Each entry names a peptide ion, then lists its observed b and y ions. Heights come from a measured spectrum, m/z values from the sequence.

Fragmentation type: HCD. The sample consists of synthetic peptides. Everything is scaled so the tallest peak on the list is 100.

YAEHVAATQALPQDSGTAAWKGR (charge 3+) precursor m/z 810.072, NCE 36
232.140 (9) y2
360.235 (8) y3
501.209 (9) b4
546.315 (9) y4
600.278 (22) b5
617.352 (9) y5
637.318 (19) y12++
671.315 (22) b6
742.352 (24) b7
843.400 (9) b8
846.458 (17) y8
933.490 (41) y9
971.458 (19) b9
1042.495 (33) b10
1048.517 (42) y10
1155.579 (10) b11
1176.576 (17) y11
1273.628 (100) y12

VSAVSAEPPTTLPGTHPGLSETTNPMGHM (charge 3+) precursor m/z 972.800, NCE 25
187.108 (1) b2
258.145 (7) b3
357.213 (6) b4
444.245 (2) b5
515.282 (2) b6
644.325 (13) b7
882.396 (7) y17++
1137.038 (100) y22++
1201.559 (10) y23++
1237.078 (4) y24++
1280.594 (13) y25++
1371.603 (2) y13

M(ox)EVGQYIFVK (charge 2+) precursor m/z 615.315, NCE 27
147.113 (22) y1
246.181 (13) y2
277.085 (56) b2
376.154 (53) b3
393.250 (27) y3
433.175 (2) b4
477.276 (2) y8++
506.334 (10) y4
561.234 (3) b5
669.397 (19) y5
724.297 (4) b6
797.456 (11) y6
854.477 (100) y7
953.545 (63) y8
984.450 (3) b8
1082.588 (11) y9

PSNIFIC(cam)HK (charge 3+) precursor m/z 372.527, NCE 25
142.589 (1) y2++
147.113 (7) y1
185.092 (6) b2
222.605 (4) y3++
279.147 (10) y4++
284.172 (35) y2
299.135 (66) b3
352.681 (11) y5++
409.223 (9) y6++
412.219 (93) b4
444.202 (95) y3
466.245 (3) y7++
485.234 (1) b8++
509.761 (30) y8++
557.286 (100) y4
559.287 (28) b5
672.372 (2) b6
704.355 (45) y5
817.439 (7) y6

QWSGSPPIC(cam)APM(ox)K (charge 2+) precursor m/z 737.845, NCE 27
147.113 (4) y1
294.148 (2) y2
315.145 (20) b2
391.201 (22) y3
402.177 (8) b3
416.706 (2) y7++
462.238 (9) y4
465.233 (65) y8++
508.749 (3) y9++
546.231 (10) b5
622.269 (12) y5
673.815 (2) y12++
735.353 (2) y6
832.406 (18) y7
929.458 (100) y8
1013.451 (1) b9
1016.490 (8) y9
1073.512 (17) y10
1084.488 (2) b10
1160.544 (41) y11
1328.576 (2) b12

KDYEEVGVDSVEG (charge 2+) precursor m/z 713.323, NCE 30
205.082 (72) y2
244.129 (16) b2
304.150 (17) y3
382.677 (5) b6++
407.193 (12) b3
411.187 (15) b7++
460.722 (16) b8++
506.209 (3) y5
518.235 (16) b9++
536.235 (26) b4
561.751 (31) b10++
605.278 (3) y6
662.299 (6) y7
665.278 (46) b5
761.368 (7) y8
764.346 (100) b6
821.368 (75) b7
920.436 (76) b8
1035.463 (45) b9
1122.495 (100) b10
1221.563 (59) b11

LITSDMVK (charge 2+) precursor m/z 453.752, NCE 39
147.113 (67) y1
227.175 (26) b2
246.181 (73) y2
377.222 (44) y3
492.249 (25) y4
579.281 (30) y5
680.328 (100) y6
793.412 (14) y7

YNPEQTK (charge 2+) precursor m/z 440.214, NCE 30
147.113 (5) y1
248.160 (3) y2
278.114 (23) b2
301.661 (22) y5++
358.682 (2) y6++
376.219 (7) y3
505.262 (6) y4
602.314 (100) y5
716.357 (7) y6

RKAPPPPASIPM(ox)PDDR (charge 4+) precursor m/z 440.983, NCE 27
175.119 (9) y1
227.150 (9) b4++
251.616 (10) y4++
275.677 (24) b5++
285.203 (1) b2
290.146 (33) y2
301.512 (1) b9+++
324.203 (18) b6++
325.134 (1) y5++
356.240 (2) b3
371.557 (1) b11+++
372.729 (2) b7++
373.661 (43) y6++
405.173 (3) y3
408.248 (9) b8++
451.764 (50) b9++
453.293 (5) b4
502.226 (100) y4
508.306 (85) b10++
550.346 (3) b5
557.763 (3) y10++
606.290 (5) y11++
630.350 (1) b12++
649.261 (7) y5
746.314 (15) y6
815.489 (1) b8
902.521 (9) b9
946.430 (2) y8
1015.605 (1) b10

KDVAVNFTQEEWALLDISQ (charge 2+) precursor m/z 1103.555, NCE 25
147.076 (15) y1
234.108 (47) y2
244.129 (3) b2
343.198 (7) b3
347.193 (14) y3
414.235 (8) b4
462.219 (23) y4
513.303 (29) b5
575.304 (23) y5
627.346 (10) b6
631.307 (2) b11++
688.388 (16) y6
724.346 (6) b12++
759.425 (11) y7
759.865 (37) b13++
774.414 (16) b7
816.407 (36) b14++
872.949 (24) b15++
875.462 (8) b8
930.462 (100) b16++
945.504 (9) y8
987.004 (27) b17++
1003.521 (9) b9
1030.520 (20) b18++
1074.547 (3) y9
1132.563 (8) b10
1203.589 (2) y10
1261.606 (10) b11
1331.648 (2) y11
1432.695 (2) y12
1447.685 (7) b12
1518.722 (6) b13
1631.806 (3) b14

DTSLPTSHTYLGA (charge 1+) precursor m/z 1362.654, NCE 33
217.082 (6) b2
260.160 (6) y3
304.114 (17) b3
417.198 (17) b4
514.251 (5) b5
615.298 (7) b6
661.330 (69) y6
702.330 (11) b7
748.362 (24) y7
839.389 (67) b8
849.410 (5) y8
940.437 (85) b9
946.463 (100) y9
1103.500 (51) b10
1146.579 (5) y11
1216.584 (44) b11
1247.627 (9) y12
1273.606 (13) b12